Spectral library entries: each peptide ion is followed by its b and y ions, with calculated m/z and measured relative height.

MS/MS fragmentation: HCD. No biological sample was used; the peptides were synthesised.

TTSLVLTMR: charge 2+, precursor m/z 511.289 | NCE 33
175.119 : 9 y1
203.103 : 23 b2
290.135 : 4 b3
306.159 : 3 y2
403.219 : 3 b4
407.207 : 16 y3
502.287 : 4 b5
520.291 : 48 y4
619.360 : 61 y5
732.444 : 26 y6
819.476 : 100 y7
920.523 : 5 y8

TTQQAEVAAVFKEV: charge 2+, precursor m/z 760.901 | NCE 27
203.103 : 26 b2
247.129 : 9 y2
331.161 : 13 b3
375.224 : 63 y3
459.220 : 32 b4
522.292 : 100 y4
530.257 : 30 b5
621.361 : 36 y5
637.841 : 3 b12^2+
659.299 : 20 b6
659.854 : 38 y12^2+
692.398 : 39 y6
702.362 : 19 b13^2+
710.378 : 6 y13^2+
758.368 : 17 b7
763.435 : 57 y7
829.405 : 16 b8
862.503 : 35 y8
900.442 : 28 b9
991.546 : 53 y9
999.511 : 27 b10
1062.583 : 76 y10
1146.579 : 8 b11
1190.642 : 47 y11
1318.700 : 21 y12
1403.717 : 3 b13

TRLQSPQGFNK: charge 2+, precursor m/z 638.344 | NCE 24
147.113 : 43 y1
258.156 : 22 b2
261.156 : 80 y2
371.240 : 7 b3
408.224 : 18 y3
465.246 : 35 y4
499.299 : 47 b4
508.270 : 9 b9^2+
565.291 : 17 b10^2+
586.331 : 67 b5
690.357 : 55 y6
777.389 : 36 y7
811.442 : 61 b7
868.464 : 42 b8
1015.532 : 100 b9
1018.532 : 26 y9
1129.575 : 51 b10

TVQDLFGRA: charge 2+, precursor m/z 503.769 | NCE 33
201.123 : 21 b2
246.156 : 1 y2
282.169 : 2 y5^2+
303.178 : 21 y3
329.182 : 2 b3
403.711 : 2 y7^2+
444.209 : 3 b4
450.246 : 31 y4
563.330 : 34 y5
678.357 : 45 y6
806.416 : 100 y7
905.484 : 3 y8

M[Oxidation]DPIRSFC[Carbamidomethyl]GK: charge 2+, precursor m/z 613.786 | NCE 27
147.113 : 3 y1
204.134 : 10 y2
263.070 : 6 b2
364.165 : 6 y3
482.755 : 100 y8^2+
863.408 : 3 b7
964.503 : 16 y8
1023.439 : 6 b8
1080.460 : 6 b9

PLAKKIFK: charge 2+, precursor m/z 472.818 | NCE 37
147.113 : 60 y1
211.144 : 48 b2
282.181 : 19 b3
294.181 : 36 y2
367.750 : 11 y6^2+
407.265 : 29 y3
410.276 : 8 b4
424.292 : 18 y7^2+
535.360 : 29 y4
538.371 : 11 b5
651.455 : 15 b6
663.455 : 28 y5
734.492 : 100 y6
798.524 : 14 b7
847.576 : 61 y7

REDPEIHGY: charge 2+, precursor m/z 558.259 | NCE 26
376.162 : 40 y3
401.178 : 60 b3
439.212 : 100 b7^2+
467.723 : 60 b8^2+
489.246 : 20 y4
627.273 : 30 b5
715.341 : 40 y6
740.357 : 80 b6

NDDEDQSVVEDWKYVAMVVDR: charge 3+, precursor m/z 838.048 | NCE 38
175.119 : 61 y1
230.077 : 43 b2
244.645 : 2 y4^2+
290.146 : 9 y2
345.104 : 19 b3
389.214 : 13 y3
474.147 : 7 b4
488.283 : 14 y4
540.797 : 3 y9^2+
589.174 : 3 b5
619.323 : 24 y5
690.360 : 67 y6
755.872 : 6 y12^2+
789.429 : 54 y7
805.406 : 4 y13^2+
898.456 : 3 y15^2+
952.492 : 100 y8
962.485 : 2 y16^2+
1019.999 : 2 y17^2+
1080.587 : 35 y9
1266.666 : 23 y10
1381.693 : 17 y11
1510.736 : 16 y12
1609.804 : 9 y13

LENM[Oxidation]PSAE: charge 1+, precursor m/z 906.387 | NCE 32
148.060 : 6 y1
219.098 : 6 y2
243.134 : 21 b2
306.130 : 8 y3
357.177 : 86 b3
403.182 : 100 y4
504.212 : 44 b4
550.218 : 10 y5
601.265 : 1 b5
664.261 : 4 y6
759.334 : 3 b7

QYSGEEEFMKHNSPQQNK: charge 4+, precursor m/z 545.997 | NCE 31
147.113 : 13 y1
261.156 : 14 y2
292.129 : 8 b2
307.666 : 47 y5^2+
351.182 : 4 y6^2+
389.214 : 13 y3
404.536 : 3 y10^3+
408.204 : 4 y7^2+
453.559 : 4 y11^3+
476.733 : 27 y8^2+
517.273 : 9 y4
539.588 : 9 y13^3+
540.781 : 22 y9^2+
565.225 : 8 b5
582.602 : 6 y14^3+
601.609 : 25 y15^3+
606.301 : 36 y10^2+
614.326 : 100 y5
630.620 : 51 y16^3+
679.835 : 62 y11^2+
701.358 : 27 y6
744.357 : 43 y12^2+
784.328 : 3 b13^2+
808.878 : 42 y13^2+
815.401 : 25 y7
873.399 : 8 y14^2+
901.910 : 14 y15^2+
945.426 : 9 y16^2+
952.460 : 18 y8